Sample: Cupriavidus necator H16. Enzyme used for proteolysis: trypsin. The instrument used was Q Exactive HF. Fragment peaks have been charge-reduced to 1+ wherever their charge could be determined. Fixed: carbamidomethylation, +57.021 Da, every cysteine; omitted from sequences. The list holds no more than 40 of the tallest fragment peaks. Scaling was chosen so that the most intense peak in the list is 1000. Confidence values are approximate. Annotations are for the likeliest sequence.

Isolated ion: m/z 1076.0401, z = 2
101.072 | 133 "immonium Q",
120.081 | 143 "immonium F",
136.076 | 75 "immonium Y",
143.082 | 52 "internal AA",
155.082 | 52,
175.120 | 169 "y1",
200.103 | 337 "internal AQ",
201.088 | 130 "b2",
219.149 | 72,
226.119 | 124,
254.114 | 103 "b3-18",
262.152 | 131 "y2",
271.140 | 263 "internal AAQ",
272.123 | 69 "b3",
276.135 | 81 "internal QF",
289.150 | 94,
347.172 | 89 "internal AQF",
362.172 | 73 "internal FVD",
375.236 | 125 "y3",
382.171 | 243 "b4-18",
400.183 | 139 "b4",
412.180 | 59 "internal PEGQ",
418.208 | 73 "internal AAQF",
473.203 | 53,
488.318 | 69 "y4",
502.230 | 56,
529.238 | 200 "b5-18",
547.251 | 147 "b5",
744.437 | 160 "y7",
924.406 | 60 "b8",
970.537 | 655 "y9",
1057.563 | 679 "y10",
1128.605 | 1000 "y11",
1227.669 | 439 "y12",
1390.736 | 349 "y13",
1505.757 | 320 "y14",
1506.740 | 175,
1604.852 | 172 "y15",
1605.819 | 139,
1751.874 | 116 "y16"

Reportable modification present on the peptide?
No modification to report.

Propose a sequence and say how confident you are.
  EAAQFVDYVASPEGQAILSR	secure, 99%

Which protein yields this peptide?
ABC-type transporter, periplasmic component: MolT family (modA, Q0KDU6), residues 232 to 251.

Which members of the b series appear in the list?
b2, b3, b4, b5 and b8.

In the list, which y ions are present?
y1, y2, y3, y4, y7, y9, y10, y11, y12, y13, y14, y15 and y16.

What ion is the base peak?
Identity of m/z 1128.605: y11 - the last 11 residues (ASPEGQAILSR), charge 1+.